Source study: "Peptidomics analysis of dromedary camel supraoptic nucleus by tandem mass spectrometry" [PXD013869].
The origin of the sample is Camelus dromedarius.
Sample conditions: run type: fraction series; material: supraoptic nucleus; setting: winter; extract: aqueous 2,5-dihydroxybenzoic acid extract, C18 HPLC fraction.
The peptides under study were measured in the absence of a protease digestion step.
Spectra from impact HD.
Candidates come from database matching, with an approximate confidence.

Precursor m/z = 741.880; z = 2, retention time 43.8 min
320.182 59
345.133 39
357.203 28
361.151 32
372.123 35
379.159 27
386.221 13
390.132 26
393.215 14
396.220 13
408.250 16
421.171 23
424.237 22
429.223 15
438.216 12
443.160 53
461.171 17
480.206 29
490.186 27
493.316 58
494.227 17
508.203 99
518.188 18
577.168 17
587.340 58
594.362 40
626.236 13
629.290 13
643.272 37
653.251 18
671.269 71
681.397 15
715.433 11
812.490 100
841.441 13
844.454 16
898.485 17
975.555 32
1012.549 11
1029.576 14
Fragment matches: 320.182 is y3, 587.340 is y6, 715.433 is y7, 812.490 is y8, 975.555 is y9, 379.159 is b3, 508.203 is b4, 671.269 is b5, 361.151 is b3-H2O, 490.186 is b4-H2O, 653.251 is b5-H2O, 480.206 is a4, 643.272 is a5, 421.171 is QEY internal, 493.316 is PKPAV internal, 594.362 is PKPAVT internal
Rank 1: YSQEYPKPAVTSL
Confidence in the match: very high, 99%
Close rivals: -
PTMs: none | Formula: C68H103N15O22 | Intensity explained: 60% | Protein's organism: Camelus dromedarius | Neutral mass: 1481.745 Da | Residues whose order the peaks leave open: Y1-Q3, P8-V10, T11-L13